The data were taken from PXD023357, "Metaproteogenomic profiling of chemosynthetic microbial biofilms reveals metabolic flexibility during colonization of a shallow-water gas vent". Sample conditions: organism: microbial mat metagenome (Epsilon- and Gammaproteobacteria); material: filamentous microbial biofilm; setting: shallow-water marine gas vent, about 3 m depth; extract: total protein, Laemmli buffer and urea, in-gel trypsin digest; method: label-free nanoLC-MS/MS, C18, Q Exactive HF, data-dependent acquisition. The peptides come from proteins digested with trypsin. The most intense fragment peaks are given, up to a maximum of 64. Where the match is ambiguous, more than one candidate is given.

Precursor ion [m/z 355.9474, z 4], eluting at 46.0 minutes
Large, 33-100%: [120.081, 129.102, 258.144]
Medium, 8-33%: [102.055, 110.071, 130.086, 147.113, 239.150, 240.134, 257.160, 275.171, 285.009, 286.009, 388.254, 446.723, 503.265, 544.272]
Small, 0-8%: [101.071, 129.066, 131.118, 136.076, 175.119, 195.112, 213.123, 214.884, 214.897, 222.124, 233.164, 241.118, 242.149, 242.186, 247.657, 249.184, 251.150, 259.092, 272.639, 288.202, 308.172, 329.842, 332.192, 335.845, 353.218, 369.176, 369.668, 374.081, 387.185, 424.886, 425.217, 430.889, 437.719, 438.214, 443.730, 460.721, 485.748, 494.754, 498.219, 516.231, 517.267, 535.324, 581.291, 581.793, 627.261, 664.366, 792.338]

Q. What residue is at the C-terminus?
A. That is lysine (K).

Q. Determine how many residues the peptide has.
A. Peptide length = 11 residues.

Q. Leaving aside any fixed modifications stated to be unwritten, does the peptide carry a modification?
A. Modifications to report: none.

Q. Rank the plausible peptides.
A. LKEEEKEFLQK
How sure: 99%

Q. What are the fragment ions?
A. 101.071 immonium Q; 102.055 immonium E; 120.081 immonium F; 129.102 y1-H2O; 130.086 y1-NH3; 147.113 y1; 242.186 b2; 257.160 y2-H2O; 258.144 y2-NH3; 275.171 y2; 353.218 b3-H2O; 369.176 int KEE-H2O; 387.185 int KEE; 388.254 y3; 443.730 b7^2; 516.231 int KEEE; 517.267 b8^2; 535.324 y4; 581.291 y9-H2O^2; 581.793 y9-H2O^2 isotope; 664.366 y5

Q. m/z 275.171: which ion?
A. m/z 275.171 is labelled y2, which refers to the last 2 residues (QK), charge 1+.